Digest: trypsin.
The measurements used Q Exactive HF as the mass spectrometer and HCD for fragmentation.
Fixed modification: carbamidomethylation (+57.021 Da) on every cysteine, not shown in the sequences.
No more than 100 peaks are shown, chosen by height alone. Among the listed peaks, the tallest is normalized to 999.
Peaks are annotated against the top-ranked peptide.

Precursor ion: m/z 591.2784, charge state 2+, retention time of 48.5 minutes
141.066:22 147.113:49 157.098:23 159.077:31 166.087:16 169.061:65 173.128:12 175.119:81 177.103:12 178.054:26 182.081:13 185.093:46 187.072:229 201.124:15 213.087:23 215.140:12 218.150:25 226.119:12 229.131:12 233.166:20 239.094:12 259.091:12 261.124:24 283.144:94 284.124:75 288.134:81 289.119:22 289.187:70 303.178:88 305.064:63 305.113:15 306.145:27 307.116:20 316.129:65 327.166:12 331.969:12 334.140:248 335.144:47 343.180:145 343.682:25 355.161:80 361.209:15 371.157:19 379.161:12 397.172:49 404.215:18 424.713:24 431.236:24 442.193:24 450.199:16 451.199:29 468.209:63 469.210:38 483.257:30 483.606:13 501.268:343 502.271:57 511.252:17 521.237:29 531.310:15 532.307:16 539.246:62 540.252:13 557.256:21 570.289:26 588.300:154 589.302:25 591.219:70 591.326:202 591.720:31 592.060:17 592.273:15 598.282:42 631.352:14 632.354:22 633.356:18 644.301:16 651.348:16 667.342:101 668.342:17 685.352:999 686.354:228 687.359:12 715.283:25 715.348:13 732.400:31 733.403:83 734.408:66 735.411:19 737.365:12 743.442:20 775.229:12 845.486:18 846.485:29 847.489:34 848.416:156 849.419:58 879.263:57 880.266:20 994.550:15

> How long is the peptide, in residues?
Its length is 11 residues.

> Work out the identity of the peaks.
147.11 -> y1 +K | 218.15 -> y2 +A | 289.19 -> y3 +A | 404.22 -> y4 +D | 501.27 -> y5 +P | 588.30 -> y6 +S | 685.35 -> y7 +P | 343.18 -> y7(2+) | 848.42 -> y8 +Y | 424.71 -> y8(2+) | 187.07 -> b2 +EG | 334.14 -> b3 +F | 201.12 -> y2-NH3 | 483.26 -> y5-H2O | 570.29 -> y6-H2O | 667.34 -> y7-H2O | 169.06 -> b2-H2O | 316.13 -> b3-H2O | 159.08 -> a2 | 306.15 -> a3 | 157.10 -> internal PS-CO | 185.09 -> internal PS | 213.09 -> internal PD | 261.12 -> internal YP | 284.12 -> internal PDA | 355.16 -> internal PDAA | 371.16 -> internal SPDA | 397.17 -> internal PSPD | 468.21 -> internal PSPDA | 539.25 -> internal PSPDAA | 335.14 -> b3 M+1 | 343.68 -> y7(2+) M+1 | 469.21 -> internal PSPDA M+1 | 502.27 -> y5 M+1 | 540.25 -> internal PSPDAA M+1 | 589.30 -> y6 M+1 | 668.34 -> y7-H2O M+1 | 686.35 -> y7 M+1 | 687.36 -> y7 M+2 | 849.42 -> y8 M+1

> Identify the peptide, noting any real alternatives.
* EGFYPSPDAAK, probability 0.99

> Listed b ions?
b2 and b3.